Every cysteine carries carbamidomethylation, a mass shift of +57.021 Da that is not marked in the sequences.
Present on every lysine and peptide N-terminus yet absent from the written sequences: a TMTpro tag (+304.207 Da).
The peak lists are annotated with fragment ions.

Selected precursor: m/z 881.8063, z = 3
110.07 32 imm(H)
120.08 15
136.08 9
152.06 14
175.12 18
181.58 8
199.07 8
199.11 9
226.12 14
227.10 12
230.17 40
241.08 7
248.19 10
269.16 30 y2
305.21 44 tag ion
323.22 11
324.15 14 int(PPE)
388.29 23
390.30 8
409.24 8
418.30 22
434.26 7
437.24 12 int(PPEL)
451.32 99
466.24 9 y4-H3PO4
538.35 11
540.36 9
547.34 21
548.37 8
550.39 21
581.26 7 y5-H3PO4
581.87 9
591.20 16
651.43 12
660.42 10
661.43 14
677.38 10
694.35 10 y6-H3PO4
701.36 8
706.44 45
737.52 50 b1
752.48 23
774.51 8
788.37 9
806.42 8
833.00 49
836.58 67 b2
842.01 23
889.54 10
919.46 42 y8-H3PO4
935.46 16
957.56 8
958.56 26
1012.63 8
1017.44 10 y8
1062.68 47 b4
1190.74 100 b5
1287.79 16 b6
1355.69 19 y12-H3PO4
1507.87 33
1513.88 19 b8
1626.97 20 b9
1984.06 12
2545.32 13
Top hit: KVPEQPPELPQLDS[+79.9663]QHL
Match confidence: secure, 99%
PTMs: phosphorylation on S14; Molecular formula: C103[13C]14H190N25[15N]4O37P; Calculated monoisotopic mass: 2642.3966 Da; Precursor mass error: +0.2 ppm; Cleavages seen: 8 of 16; Protein match: Nucleobindin-1 (Nucb1, Q02819); Taxon: Mus musculus; Neutral mass: 2642.397 Da

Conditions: Source organism: Mus musculus. Sample conditions: material: chondrocytes; extract: phosphopeptide enriched (Fe-NTA); fraction: 12. The sample was digested using trypsin. Spectra from Orbitrap Fusion Lumos.